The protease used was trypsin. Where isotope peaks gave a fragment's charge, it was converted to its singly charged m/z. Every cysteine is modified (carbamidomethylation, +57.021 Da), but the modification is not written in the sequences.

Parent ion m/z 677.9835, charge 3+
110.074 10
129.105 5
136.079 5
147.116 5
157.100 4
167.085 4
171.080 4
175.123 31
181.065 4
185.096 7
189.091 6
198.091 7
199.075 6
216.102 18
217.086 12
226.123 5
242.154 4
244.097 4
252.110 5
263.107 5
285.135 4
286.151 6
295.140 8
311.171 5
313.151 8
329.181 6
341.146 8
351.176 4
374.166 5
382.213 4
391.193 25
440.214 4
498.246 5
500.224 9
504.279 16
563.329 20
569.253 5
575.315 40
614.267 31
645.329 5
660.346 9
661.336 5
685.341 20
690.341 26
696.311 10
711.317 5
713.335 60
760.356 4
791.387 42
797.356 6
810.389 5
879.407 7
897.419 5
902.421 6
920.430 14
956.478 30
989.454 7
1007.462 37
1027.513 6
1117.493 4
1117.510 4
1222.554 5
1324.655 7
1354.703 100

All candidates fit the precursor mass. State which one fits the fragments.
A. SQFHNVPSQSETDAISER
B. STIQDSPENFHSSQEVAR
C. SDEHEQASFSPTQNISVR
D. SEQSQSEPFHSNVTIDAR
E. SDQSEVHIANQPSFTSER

A (SQFHNVPSQSETDAISER). Ion matches (b and y): 13 for A, 0 for B, 0 for C, 2 for D and 1 for E.

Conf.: high
Identified fragments:
m/z 713.34: b6
m/z 791.39: y7
m/z 575.32: y5
m/z 1007.46: y9
m/z 614.27: b5
m/z 690.34: y6
m/z 391.19: y3
m/z 685.34: a6
m/z 504.28: y4
m/z 920.43: y8
m/z 696.31: b6-NH3
m/z 500.22: b4
m/z 295.14: int PSQ-H2O
m/z 313.15: int PSQ
m/z 879.41: b8-H2O
m/z 989.45: y9-H2O
m/z 286.15: y2-H2O
m/z 902.42: y8-H2O
m/z 252.11: int HN
m/z 1222.55: y11
m/z 498.25: int FHNV
m/z 810.39: b7
m/z 897.42: b8
m/z 374.17: y3-NH3
m/z 311.17: int NVP
m/z 351.18: int HNV
m/z 1117.51: y10-H2O
m/z 285.14: int FH